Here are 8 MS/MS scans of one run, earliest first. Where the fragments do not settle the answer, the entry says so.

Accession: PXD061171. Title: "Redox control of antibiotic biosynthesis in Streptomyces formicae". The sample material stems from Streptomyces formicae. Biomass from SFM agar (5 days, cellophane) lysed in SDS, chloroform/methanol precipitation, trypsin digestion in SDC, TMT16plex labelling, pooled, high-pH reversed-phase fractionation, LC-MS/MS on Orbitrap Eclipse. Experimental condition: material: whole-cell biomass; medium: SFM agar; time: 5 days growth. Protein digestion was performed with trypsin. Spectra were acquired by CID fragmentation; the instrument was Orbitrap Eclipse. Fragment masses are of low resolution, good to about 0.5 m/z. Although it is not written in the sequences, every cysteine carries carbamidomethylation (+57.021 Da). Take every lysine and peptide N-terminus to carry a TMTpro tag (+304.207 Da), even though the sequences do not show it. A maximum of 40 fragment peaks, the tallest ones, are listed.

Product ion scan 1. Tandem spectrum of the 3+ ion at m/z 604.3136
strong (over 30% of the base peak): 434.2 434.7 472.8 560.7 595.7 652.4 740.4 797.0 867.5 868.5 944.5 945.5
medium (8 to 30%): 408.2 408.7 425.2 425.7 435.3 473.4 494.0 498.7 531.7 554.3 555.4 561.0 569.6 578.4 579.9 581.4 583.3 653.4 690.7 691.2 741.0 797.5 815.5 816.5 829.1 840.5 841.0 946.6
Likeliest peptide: LYAYEPDTPGAGPR (moderate, 75%) or another sequence or form (very low, 25%)
Neutral mass: 1809.919 Da
Interpreted peaks:
y6 554.3
y9 867.5
y9^2+ 434.2
y10^2+ 498.7
b2 581.4
b3 652.4
b4 815.5
b5 944.5
b4-H2O 797.5
b3 M+1 653.4

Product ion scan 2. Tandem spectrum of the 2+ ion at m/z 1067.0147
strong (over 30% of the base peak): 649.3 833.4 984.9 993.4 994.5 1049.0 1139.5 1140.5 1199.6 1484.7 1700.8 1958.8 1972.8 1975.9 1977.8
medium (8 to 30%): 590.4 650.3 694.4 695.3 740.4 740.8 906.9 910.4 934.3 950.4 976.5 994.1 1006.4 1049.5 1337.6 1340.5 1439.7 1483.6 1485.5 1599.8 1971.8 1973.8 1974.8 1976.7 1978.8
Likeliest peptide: QTDFNN[+0.9840]DEAVGYLADR (moderate, 65%) or QTDFN[+0.9840]NDEAVGYLADR (very low, 5%) or another sequence or form (very low, 30%)
Neutral mass: 2132.015 Da
Interpreted peaks, assuming the first:
y6 694.4
y9 993.4
y12 1337.6
y13 1484.7
y14 1599.8
y15 1700.8
b3 649.3
b5 910.4
b7 1140.5
b9 1340.5
b10 1439.7
b15 1958.8
y9-NH3 976.5
y13 M+1 1485.5

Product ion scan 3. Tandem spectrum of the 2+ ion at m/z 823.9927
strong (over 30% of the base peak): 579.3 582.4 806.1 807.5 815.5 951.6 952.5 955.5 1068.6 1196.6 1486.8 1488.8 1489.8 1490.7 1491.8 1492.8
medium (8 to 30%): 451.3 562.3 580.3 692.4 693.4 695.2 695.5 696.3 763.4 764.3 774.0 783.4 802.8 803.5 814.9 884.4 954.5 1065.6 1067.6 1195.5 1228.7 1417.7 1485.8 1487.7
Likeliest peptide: NYLSTAIQK selected as M+1 (very high, 98%)
Mods: only the fixed ones | Matched intensity: 26% | Neutral mass: 1645.971 Da (M+1 peak)
Interpreted peaks:
y1 451.3
y2 579.3
y3 692.4
y4 763.4
y6 951.6
b2 582.4
b3 695.2
b6 954.5
b7 1067.6
b8 1195.5
y2-NH3 562.3
b4-H2O 764.3
precursor-NH3^2+ 815.5

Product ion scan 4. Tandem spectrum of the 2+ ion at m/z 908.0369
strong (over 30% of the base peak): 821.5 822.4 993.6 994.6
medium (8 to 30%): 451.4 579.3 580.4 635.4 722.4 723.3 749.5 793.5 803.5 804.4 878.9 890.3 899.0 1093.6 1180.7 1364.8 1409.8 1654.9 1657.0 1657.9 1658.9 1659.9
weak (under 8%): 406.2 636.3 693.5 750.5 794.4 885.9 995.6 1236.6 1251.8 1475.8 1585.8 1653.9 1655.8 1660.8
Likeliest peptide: TGTASVPFGLGAK selected as M+1 (very high, 99%)
Mods: only the fixed ones | Matched intensity: 40% | Neutral mass: 1814.059 Da (M+1 peak)
Interpreted peaks:
y1 451.4
y3 579.3
y5 749.5
y7 993.6
b1 406.2
b4 635.4
b5 722.4
b6 821.5
b6-H2O 803.5
b6-NH3 804.4
a6 793.5
b4 M+1 636.3
b5 M+1 723.3

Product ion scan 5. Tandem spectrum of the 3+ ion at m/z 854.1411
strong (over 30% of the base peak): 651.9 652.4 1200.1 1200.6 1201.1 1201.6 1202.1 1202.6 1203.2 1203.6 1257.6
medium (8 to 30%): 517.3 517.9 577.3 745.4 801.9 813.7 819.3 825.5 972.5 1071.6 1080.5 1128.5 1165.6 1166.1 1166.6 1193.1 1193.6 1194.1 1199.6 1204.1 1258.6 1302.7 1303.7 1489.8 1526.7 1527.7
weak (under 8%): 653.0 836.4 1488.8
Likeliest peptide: GSQFTFVGEPGDKAELLR selected as M+1 (very high, 99%)
Mods: only the fixed ones | Matched intensity: 25% | Neutral mass: 2559.401 Da (M+1 peak)
Interpreted peaks:
y6^2+ 517.3
y9 1302.7
y9^2+ 652.4
y11 1488.8
b3 577.3
b5 825.5
b6 972.5
b7 1071.6
b8 1128.5
b9 1257.6
b12 1526.7
b15^2+ 1080.5
b17^2+ 1193.6
b9 M+1 1258.6
b12 M+1 1527.7

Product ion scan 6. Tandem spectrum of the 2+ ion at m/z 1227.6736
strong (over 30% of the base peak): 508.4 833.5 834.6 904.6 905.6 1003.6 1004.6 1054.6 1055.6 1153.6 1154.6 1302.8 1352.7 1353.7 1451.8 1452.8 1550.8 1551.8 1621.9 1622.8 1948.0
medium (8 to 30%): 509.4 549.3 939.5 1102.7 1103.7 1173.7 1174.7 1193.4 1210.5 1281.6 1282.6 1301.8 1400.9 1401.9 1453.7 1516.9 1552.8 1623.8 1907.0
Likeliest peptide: EDINYDVGAAVVAPLN[+0.9840]GK (high, 95%)
Mods: deamidation on N16 | Matched intensity: 57% | Neutral mass: 2453.333 Da
Interpreted peaks:
y2 508.4
y5 833.5
y6 904.6
y7 1003.6
y8 1102.7
y9 1173.7
y11 1301.8
y12 1400.9
b2 549.3
b5 939.5
b6 1054.6
b7 1153.6
b8 1210.5
b9 1281.6
b10 1352.7
b11 1451.8
b12 1550.8
b13 1621.9
y2 M+1 509.4
y5 M+1 834.6
y6 M+1 905.6
y7 M+1 1004.6
y8 M+1 1103.7

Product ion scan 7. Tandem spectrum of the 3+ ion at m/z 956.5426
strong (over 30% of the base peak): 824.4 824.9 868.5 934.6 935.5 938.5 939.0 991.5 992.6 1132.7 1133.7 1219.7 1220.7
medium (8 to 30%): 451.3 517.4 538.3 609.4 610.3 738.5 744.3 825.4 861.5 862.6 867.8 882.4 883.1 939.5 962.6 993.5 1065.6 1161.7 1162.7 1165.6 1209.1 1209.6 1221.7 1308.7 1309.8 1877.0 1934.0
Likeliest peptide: IVSTGVTGLSPEIM[+15.9949]GLGPVEASK selected as M+1 (very high, 99%)
Mods: oxidation on M14 | Matched intensity: 74% | Neutral mass: 2866.606 Da (M+1 peak)
Interpreted peaks:
y1 451.3
y2 538.3
y3 609.4
y4 738.5
y6 934.6
y7 991.5
y9 1161.7
y10 1308.7
y13^2+ 824.9
y14^2+ 867.8
b2 517.4
b6 861.5
b7 962.6
b9 1132.7
b10 1219.7
b15^2+ 882.4
b16^2+ 938.5
b21^2+ 1165.6
b22^2+ 1209.1
b5-H2O 744.3
y3 M+1 610.3
y6 M+1 935.5
y7 M+1 992.6
b9 M+1 1133.7
b10 M+1 1220.7
y10 M+1 1309.8

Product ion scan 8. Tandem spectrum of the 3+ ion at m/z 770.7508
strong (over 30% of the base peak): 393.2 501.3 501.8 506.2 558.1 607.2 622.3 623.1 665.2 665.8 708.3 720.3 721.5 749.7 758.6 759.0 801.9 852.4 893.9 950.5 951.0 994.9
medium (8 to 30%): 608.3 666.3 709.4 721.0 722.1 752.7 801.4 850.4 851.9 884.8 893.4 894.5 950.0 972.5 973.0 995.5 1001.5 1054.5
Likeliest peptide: NVLADLALESEAATTLAM[+15.9949]R selected as M+1 (high, 90%)
Mods: oxidation on M18 | Matched intensity: 33% | Neutral mass: 2309.231 Da (M+1 peak)
Interpreted peaks:
y3 393.2
y4 506.2
y5 607.2
y6 708.3
y8 850.4
b7 1001.5
b9^2+ 622.3
b10^2+ 665.8
b13^2+ 801.4
b14^2+ 852.4
b17^2+ 994.9
b15-H2O^2+ 893.4
b16-H2O^2+ 950.0
b2-NH3 or b7^2+ 501.3
y6 M+1 709.4